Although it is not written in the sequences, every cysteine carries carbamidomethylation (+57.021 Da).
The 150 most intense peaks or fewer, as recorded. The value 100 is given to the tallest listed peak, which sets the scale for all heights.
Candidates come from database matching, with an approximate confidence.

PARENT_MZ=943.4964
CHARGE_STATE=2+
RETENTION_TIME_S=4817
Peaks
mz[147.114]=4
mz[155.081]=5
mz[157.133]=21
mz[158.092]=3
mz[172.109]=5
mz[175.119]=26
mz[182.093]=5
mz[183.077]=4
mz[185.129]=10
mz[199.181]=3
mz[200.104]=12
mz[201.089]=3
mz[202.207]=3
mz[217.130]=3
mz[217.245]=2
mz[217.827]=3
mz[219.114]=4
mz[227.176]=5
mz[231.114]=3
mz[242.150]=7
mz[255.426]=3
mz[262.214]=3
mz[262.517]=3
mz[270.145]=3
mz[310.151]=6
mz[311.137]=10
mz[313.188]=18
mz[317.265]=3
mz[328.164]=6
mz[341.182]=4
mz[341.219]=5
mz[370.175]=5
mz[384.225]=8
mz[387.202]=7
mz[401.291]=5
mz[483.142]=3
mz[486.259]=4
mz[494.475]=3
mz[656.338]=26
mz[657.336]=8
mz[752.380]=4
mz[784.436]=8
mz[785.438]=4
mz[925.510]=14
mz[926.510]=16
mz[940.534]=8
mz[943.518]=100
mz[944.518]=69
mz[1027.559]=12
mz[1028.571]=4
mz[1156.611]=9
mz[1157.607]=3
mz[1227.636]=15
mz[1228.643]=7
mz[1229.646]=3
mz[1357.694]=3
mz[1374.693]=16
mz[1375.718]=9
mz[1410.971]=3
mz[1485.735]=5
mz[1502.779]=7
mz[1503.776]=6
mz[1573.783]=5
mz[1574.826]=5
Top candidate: AIQAQFAESGVKPTAPDR
Posterior probability: 0.99
PTMs: none
Monoisotopic mass: 1884.9694 Da
Precursor mass error: +4.7 ppm
Share of listed intensity explained: 49%
Protein's organism: Chlamydomonas reinhardtii
Precursor neutral mass: 1884.978 Da
Labelled peaks: 175.119 (y1) | 656.338 (y6) | 157.133 (a2) | 313.188 (b3) | 1374.693 (y13) | 1227.636 (y12) | 200.104 (int(QA)) | 1027.559 (y10) | 185.129 (b2) | 1156.611 (y11) | 940.534 (y9) | 384.225 (b4) | 784.436 (y7) | 657.336 (y6 13C) | 1502.779 (y14) | 1228.643 (y12 13C) | 242.150 (int(IQ)) | 387.202 (y3) | 328.164 (int(QAQ)) | 1503.776 (y14 13C) | 370.175 (y3-17) | 172.109 (int(QA-28)) | 1573.783 (y15) | 1485.735 (y14-17) | 219.114 (int(FA)) | 183.077 (int(AE-18)) | 785.438 (y7 13C) | 1028.571 (y10 13C) | 1157.607 (y11 13C) | 1229.646 (y12 13C2) | 1357.694 (y13-17) | 270.145 (int(PTA)) | 158.092 (y1-17) | 201.089 (int(AE))

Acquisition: The specimen is from Chlamydomonas reinhardtii. Sample details: strain: M32; genotype: wild type; material: isolated cilia. For digestion, trypsin was used. The mass spectrometer used was Q Exactive HF, with HCD as the fragmentation method.